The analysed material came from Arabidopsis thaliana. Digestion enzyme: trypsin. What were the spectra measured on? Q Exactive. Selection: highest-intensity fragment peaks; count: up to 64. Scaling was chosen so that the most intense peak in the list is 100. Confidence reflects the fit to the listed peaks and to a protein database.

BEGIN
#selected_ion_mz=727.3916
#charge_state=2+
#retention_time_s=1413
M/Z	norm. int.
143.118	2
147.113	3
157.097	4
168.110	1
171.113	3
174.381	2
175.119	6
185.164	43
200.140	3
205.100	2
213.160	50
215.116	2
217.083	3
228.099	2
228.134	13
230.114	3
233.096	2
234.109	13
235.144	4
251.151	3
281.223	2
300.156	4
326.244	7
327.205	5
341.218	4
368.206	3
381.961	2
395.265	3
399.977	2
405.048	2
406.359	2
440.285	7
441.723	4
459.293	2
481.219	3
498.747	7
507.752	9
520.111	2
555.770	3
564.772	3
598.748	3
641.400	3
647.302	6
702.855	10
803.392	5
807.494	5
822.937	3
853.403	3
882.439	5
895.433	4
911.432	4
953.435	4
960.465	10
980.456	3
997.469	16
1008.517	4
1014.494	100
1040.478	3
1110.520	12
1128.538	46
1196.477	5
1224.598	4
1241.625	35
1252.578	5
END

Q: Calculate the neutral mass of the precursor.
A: The value is 1452.769 Da, the product of (m/z − 1.00728) and 2.

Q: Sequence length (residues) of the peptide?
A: Its length is 13 residues.

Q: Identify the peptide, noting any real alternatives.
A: VIINPNRPSTQTN (secure, 99%)

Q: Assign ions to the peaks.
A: a2 = 185.164, int. IN-28 = 200.140, b2 = 213.160, y2-17 = 217.083, int. IN = 228.134, int. TQ = 230.114, y2 = 234.109, b3 = 326.244, int. IIN = 341.218, int. PNR = 368.206, b4 = 440.285, y9-18^2 = 498.747, y9^2 = 507.752, y10-18^2 = 555.770, y10^2 = 564.772, y6 = 647.302, y7 = 803.392, b7 = 807.494, y9-17 = 997.469, y9 = 1014.494, y10-18 = 1110.520, y10 = 1128.538, y11-17 = 1224.598, y11 = 1241.625

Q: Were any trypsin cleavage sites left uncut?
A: Missed cleavages: none.

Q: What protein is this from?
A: Transducin/WD40 repeat-like superfamily protein (TWD40-1, F4J0P2), residues 277 to 289 (shared; other genes: 5).